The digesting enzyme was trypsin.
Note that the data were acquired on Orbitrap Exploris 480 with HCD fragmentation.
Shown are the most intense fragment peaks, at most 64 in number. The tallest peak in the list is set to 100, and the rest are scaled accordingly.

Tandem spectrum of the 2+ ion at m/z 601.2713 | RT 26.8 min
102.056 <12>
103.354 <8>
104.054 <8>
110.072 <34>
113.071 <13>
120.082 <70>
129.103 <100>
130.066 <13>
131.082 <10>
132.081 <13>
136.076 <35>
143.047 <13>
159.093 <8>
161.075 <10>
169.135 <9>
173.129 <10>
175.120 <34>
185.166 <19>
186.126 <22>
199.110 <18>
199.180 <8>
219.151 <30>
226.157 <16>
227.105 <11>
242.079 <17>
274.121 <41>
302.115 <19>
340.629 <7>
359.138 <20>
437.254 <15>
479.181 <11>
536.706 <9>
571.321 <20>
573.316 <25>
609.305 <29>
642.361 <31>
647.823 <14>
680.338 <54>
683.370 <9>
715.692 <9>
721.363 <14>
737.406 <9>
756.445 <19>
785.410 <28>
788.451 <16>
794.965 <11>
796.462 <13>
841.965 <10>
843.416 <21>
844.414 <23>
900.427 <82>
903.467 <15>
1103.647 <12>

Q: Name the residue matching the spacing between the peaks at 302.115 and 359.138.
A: The gap comes to 57.023. The residue that fits is glycine (G), residue mass 57.021.

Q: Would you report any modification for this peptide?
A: No.

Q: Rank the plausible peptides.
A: DWGYAGDYVR (firm, 99%)

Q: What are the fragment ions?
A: 900.427 [y8], 680.338 [y6], 274.121 [a2], 136.076 [Imm-Y], 175.120 [y1], 609.305 [y5], 844.414 [y7 13C], 843.416 [y7], 359.138 [b3], 302.115 [b2], 437.254 [y3], 159.093 [Imm-W]

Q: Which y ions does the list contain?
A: y1, y3, y5, y6, y7 and y8.

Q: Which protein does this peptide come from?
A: GDP-mannose 4,6-dehydratase (gmd, A0A8S0WKS7), residues 216 to 225.

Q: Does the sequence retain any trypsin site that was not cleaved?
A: There are none.

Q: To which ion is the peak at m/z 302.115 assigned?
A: The ion b2 accounts for m/z 302.115: the first 2 residues (DW), charge 1+.